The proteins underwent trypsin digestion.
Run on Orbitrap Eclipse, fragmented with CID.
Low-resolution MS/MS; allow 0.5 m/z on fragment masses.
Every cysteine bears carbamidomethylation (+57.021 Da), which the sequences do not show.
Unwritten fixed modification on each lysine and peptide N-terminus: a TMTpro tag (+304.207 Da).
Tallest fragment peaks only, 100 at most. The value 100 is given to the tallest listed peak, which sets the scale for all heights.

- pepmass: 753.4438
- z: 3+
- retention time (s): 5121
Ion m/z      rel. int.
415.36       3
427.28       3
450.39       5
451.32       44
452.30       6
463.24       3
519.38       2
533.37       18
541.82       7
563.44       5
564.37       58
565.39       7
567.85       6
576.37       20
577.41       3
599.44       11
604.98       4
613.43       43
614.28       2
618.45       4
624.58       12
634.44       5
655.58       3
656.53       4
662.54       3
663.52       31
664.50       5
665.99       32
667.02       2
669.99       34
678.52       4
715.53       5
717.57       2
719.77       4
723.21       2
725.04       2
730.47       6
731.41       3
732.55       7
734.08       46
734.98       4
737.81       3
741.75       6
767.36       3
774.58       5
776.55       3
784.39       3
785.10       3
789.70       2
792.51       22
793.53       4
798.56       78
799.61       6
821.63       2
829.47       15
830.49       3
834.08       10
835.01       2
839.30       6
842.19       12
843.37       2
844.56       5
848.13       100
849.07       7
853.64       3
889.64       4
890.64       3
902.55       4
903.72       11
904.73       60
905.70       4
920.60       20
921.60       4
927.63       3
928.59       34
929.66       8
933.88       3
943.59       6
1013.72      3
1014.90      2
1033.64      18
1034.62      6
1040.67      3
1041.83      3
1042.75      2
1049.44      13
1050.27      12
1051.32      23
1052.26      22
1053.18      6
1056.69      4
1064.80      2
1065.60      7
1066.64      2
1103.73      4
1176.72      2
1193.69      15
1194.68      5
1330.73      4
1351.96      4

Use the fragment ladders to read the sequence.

Precursor (3+) at m/z 753.4438: neutral mass 2257.310 Da.

Reading the y ions from the C-terminus, with water plus a proton (19.018) as the start:
y1 451.32: +432.30 = K(+304.21)
y2 564.37: +113.05 = L/I
y3 663.52: +99.15 = V
y4 792.51: +128.99 = E
y5 920.60: +128.09 = Q
y6 1033.64: +113.04 = L/I
y7 1193.69: +160.05 = C(+57.02)
y8 1330.73: +137.04 = H
Last y ion to MH+: 927.59 = an open gap

For the b series, read from the N-terminus and start from a proton (1.007):
b2 463.24: +462.23 = perhaps A + S, or G + T, after taking off the terminal +304.21 (order unknown)
b3 576.37: +113.13 = L/I
b5 730.47: +154.10 = perhaps G + P (order unknown)
b6 829.47: +99.00 = V
b7 928.59: +99.12 = V
b8 1065.60: +137.01 = H

Together the steps give [gap 462.23]L[gap 154.10]VVHCLQEVLK, with each open stretch written as its mass. Each L may be isoleucine.

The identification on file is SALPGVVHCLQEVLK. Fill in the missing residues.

- [TMTpro]-SA: calculated 462.276, observed 462.23
- PG: calculated 154.074, observed 154.10
Its calculated mass is 2257.311 Da, and the precursor gives 2257.310.

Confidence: 0.99
Peak labels:
- y1 +K, 451.32
- y2 +L, 564.37
- y3 +V, 663.52
- y4 +E, 792.51
- y5 +Q, 920.60
- y6 +L, 1033.64
- y7 +C, 1193.69
- y8 +H, 1330.73
- y8++, 665.99
- y9++ +V, 715.53
- y12++ +PGV, 842.19
- y13+++ +L, 599.44
- b2 +SA, 463.24
- b3 +L, 576.37
- b5 +PG, 730.47
- b6 +V, 829.47
- b7 +V, 928.59
- b8 +H, 1065.60
- b8++, 533.37
- b9++ +C, 613.43
- b10++ +L, 669.99
- b11++ +Q, 734.08
- b12++ +E, 798.56
- b13++ +V, 848.13
- b14++ +L, 904.73
- y5-H2O, 902.55
- y1 13C, 452.30
- y2 13C, 565.39
- b3 13C, 577.41
- y3 13C, 664.50
- b5 13C, 731.41
- b6 13C, 830.49
- y5 13C, 921.60
- b7 13C, 929.66
- y6 13C, 1034.62
- b8 13C, 1066.64
- y7 13C, 1194.68